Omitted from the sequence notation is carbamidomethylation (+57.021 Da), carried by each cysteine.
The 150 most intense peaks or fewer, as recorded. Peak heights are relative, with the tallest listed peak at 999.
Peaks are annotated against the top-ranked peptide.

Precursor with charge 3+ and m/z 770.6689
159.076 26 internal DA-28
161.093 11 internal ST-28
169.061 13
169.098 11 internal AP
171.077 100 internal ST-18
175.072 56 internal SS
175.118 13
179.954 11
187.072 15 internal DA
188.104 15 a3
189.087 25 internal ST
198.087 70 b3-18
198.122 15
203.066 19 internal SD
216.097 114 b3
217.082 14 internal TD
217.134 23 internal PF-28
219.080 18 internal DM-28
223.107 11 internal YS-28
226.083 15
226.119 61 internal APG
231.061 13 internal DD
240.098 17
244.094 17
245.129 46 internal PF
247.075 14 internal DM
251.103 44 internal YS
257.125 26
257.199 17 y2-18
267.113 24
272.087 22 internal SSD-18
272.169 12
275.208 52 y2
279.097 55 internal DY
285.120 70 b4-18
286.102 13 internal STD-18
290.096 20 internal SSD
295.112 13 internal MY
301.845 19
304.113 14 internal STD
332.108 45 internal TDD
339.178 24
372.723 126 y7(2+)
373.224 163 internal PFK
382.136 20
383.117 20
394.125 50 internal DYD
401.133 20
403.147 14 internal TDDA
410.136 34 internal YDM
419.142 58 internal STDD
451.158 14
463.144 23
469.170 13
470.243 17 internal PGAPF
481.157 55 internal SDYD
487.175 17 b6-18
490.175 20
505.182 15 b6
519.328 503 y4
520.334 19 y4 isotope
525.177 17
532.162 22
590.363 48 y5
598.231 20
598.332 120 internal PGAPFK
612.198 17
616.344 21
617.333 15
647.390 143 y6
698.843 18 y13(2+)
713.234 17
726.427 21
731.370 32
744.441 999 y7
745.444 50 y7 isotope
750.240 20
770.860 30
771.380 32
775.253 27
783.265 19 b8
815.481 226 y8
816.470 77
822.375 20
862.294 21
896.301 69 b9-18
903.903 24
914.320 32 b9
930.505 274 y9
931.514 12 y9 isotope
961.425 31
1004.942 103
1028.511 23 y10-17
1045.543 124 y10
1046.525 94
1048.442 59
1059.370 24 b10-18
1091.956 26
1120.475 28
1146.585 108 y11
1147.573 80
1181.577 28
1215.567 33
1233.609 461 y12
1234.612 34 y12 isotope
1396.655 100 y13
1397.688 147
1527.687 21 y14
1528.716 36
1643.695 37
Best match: AGSSSDYDMYSTDDAPGAPFKK
Chance of being right: 99%
Calculated mass: 2308.9794 Da | Mass error: +2.4 ppm | Bonds covered: 14 of 21 | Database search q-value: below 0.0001 | Protein's organism: Sordaria macrospora | Observed mass: 2308.985 Da | Residues whose order the peaks leave open: A1-S3, S4-D6, Y7-D8, P19-F20

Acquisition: Biological source: Sordaria macrospora. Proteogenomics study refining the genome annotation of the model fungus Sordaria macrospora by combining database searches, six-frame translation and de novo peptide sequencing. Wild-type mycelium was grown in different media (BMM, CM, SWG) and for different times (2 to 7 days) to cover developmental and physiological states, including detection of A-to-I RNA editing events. Sample details: strain: R19027 (wild type); genotype: wild type; genome: PRJNA391581; material: mycelium; time: 7 days; medium: BMM liquid medium; method: trypsin digestion, pH 8. The peptides come from proteins digested with trypsin.